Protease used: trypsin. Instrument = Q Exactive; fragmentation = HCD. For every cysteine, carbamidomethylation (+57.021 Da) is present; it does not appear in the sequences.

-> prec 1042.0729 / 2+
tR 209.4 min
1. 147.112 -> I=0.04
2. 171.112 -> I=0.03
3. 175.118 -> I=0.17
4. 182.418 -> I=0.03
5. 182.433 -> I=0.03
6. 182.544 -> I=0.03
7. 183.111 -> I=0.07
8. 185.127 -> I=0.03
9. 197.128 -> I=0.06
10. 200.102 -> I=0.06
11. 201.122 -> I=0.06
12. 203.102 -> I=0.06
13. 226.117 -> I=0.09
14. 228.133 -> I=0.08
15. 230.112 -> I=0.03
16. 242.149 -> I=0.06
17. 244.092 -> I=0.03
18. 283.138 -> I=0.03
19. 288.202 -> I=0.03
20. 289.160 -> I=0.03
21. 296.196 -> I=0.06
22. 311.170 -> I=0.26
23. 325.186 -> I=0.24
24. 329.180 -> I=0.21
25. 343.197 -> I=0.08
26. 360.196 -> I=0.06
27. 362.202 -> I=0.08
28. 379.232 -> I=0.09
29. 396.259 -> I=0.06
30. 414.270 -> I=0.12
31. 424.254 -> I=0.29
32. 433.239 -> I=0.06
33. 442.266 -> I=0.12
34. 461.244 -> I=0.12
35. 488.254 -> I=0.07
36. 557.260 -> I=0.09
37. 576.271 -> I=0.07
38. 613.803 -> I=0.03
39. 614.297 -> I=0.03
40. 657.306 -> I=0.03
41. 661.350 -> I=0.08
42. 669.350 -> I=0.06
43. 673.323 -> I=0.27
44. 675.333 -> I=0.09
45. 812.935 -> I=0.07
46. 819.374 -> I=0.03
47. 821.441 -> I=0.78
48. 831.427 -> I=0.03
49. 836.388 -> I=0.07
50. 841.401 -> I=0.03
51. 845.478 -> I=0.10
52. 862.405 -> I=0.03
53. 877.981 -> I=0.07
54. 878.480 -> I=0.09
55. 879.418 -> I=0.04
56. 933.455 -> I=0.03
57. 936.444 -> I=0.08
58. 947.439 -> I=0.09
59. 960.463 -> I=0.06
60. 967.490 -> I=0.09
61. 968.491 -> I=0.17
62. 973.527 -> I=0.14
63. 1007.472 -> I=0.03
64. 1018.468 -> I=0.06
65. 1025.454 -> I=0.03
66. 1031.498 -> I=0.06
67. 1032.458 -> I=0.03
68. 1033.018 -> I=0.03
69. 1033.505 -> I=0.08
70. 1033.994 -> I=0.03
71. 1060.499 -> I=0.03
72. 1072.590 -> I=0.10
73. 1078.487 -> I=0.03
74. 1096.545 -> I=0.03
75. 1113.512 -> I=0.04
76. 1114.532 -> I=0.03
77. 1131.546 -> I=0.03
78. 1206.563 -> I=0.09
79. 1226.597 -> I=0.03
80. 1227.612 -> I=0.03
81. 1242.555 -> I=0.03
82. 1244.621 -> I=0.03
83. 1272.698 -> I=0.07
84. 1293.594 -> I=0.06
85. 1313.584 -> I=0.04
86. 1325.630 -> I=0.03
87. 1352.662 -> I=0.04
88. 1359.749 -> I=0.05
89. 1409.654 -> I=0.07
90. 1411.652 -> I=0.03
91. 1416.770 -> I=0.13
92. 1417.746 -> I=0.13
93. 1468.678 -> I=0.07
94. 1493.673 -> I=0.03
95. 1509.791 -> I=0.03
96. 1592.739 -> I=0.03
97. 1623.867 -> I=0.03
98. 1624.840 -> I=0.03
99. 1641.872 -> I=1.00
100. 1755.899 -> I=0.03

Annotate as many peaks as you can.
m/z 147.112: y1 +K
m/z 362.202: y4 +GGT
m/z 433.239: y5 +A
m/z 661.350: y7 +DL
m/z 845.478: y9 +AI
m/z 973.527: y10 +Q
m/z 1072.590: y11 +V
m/z 1272.698: y13 +SL
m/z 1359.749: y14 +S
m/z 1416.770: y15 +G
m/z 1641.872: y17 +PQ
m/z 821.441: y17²⁺
m/z 877.981: y18²⁺ +L
m/z 228.133: b3 +GAV
m/z 329.180: b4 +T
m/z 442.266: b5 +L
m/z 1623.867: y17-H2O
m/z 1624.840: y17-NH3
m/z 812.935: y17-NH3²⁺
m/z 311.170: b4-H2O
m/z 424.254: b5-H2O
m/z 414.270: a5
m/z 171.112: AV internal
m/z 183.111: VT-H2O internal
m/z 185.127: AI internal
m/z 200.102: QA internal
m/z 201.122: VT internal
m/z 226.117: PQ internal
m/z 242.149: LAG internal
m/z 283.138: PQG internal
m/z 878.480: y18²⁺ iso1

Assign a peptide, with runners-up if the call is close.
GAVTLPQGSSLVQAIDLAGGTK, confident, 99%

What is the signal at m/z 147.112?
m/z 147.112 is identified as y1, representing the last residue (K), charge 1+.

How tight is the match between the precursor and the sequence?
Error -0.4 ppm vs. calculated m/z 1042.0733.

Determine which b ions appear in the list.
b3, b4 and b5.